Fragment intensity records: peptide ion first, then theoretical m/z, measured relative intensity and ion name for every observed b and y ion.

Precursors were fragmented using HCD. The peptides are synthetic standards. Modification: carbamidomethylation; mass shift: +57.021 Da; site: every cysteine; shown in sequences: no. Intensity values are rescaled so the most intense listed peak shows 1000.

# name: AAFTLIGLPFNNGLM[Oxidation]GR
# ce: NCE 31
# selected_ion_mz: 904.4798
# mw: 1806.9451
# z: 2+
143.081 13 = b2
175.119 39 = y1
232.140 30 = y2
290.150 48 = b3
379.176 24 = y3
391.198 175 = b4
492.260 16 = y4
504.282 228 = b5
511.248 55 = y9++
549.281 25 = y5
617.366 44 = b6
663.324 34 = y6
674.387 148 = b7
777.367 39 = y7
787.471 28 = b8
924.436 23 = y8
1021.488 1000 = y9
1134.572 93 = y10
1191.594 521 = y11
1304.678 208 = y12
1417.762 35 = y13

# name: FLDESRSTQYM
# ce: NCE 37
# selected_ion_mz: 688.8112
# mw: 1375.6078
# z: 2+
150.058 310 = y1
261.160 149 = b2
313.122 296 = y2
376.187 126 = b3
872.393 348 = y7
936.442 176 = b8
1001.436 349 = y8
1064.501 451 = b9
1116.463 1000 = y9
1229.547 193 = y10

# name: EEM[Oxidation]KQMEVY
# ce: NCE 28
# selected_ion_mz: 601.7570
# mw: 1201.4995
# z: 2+
182.081 1000 = y1
259.092 60 = b2
281.150 414 = y2
331.644 14 = b5++
397.165 25 = b6++
410.192 16 = y3
461.686 176 = b7++
511.220 34 = b8++
534.223 26 = b4
537.236 8 = y8++
541.233 9 = y4
662.281 77 = b5
669.291 5 = y5
793.322 111 = b6
797.386 61 = y6
922.365 448 = b7
944.422 56 = y7
1021.433 112 = b8

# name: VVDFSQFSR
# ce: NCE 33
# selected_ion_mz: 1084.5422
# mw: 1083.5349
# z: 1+
175.119 210 = y1
199.144 40 = b2
262.151 46 = y2
314.171 151 = b3
409.219 47 = y3
461.239 45 = b4
537.278 33 = y4
548.271 49 = b5
624.310 50 = y5
676.330 34 = b6
771.378 1000 = y6
823.398 46 = b7
886.405 43 = y7
985.474 13 = y8

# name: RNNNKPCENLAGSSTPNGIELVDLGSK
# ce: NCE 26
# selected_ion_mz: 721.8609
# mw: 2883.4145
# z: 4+
147.113 49 = y1
234.145 49 = y2
250.122 12 = b4++
271.151 15 = b2
291.166 135 = y3
309.676 10 = y6++
366.219 9 = y7++
376.505 8 = b9+++
385.194 23 = b3
404.250 220 = y4
414.200 23 = b10+++
430.740 10 = y8++
437.879 37 = b11+++
456.886 30 = b12+++
487.282 25 = y9++
499.237 60 = b4
519.277 271 = y5
564.254 46 = b9++
618.346 393 = y6
618.955 11 = b17+++
620.796 169 = b10++
621.340 703 = y12++
627.332 130 = b5
637.962 254 = b18+++
656.315 169 = b11++
671.864 45 = y13++
675.657 37 = b19+++
684.826 160 = b12++
718.671 24 = b20+++
728.341 176 = b13++
731.430 425 = y7
756.366 13 = b21+++
771.858 128 = b14++
796.069 9 = y23+++
822.381 624 = b15++
860.472 1000 = y8
870.908 14 = b16++
913.444 13 = b26+++
927.929 72 = b17++
956.440 364 = b18++
973.556 88 = y9
1012.982 29 = b19++
1030.578 171 = y10
1077.503 54 = b20++
1127.501 10 = b9
1144.621 105 = y11
1240.585 11 = b10
1241.674 191 = y12

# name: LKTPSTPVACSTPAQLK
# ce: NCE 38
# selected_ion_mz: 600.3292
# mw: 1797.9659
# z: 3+
147.113 126 = y1
230.150 12 = y4++
242.186 225 = b2
260.197 111 = y2
278.676 125 = y5++
343.234 152 = b3
363.213 95 = b7++
388.255 121 = y3
412.747 10 = b8++
440.287 30 = b4
452.731 13 = y8++
459.293 125 = y4
527.319 35 = b5
556.345 1000 = y5
586.311 10 = y11++
628.366 128 = b6
657.393 177 = y6
744.425 334 = y7
824.488 65 = b8
895.525 34 = b9
904.456 187 = y8
975.493 278 = y9
1074.561 35 = y10
1171.614 16 = y11

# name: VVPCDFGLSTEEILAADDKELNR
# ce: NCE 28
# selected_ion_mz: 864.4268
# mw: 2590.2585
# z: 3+
175.119 88 = y1
199.144 393 = b2
289.162 39 = y2
330.195 94 = y5++
387.709 65 = y6++
402.246 79 = y3
445.222 47 = y7++
480.741 105 = y8++
516.259 129 = y9++
531.289 98 = y4
572.801 132 = y10++
629.344 64 = y11++
659.383 135 = y5
693.865 36 = y12++
774.410 110 = y6
808.910 62 = y14++
852.426 453 = y15++
889.437 202 = y7
908.968 118 = y16++
937.479 447 = y17++
960.474 334 = y8
1011.013 286 = y18++
1031.512 423 = y9
1068.526 513 = y19++
1144.596 260 = y10
1148.542 348 = y20++
1197.068 1000 = y21++
1257.680 68 = y11
1386.722 62 = y12
1515.765 28 = y13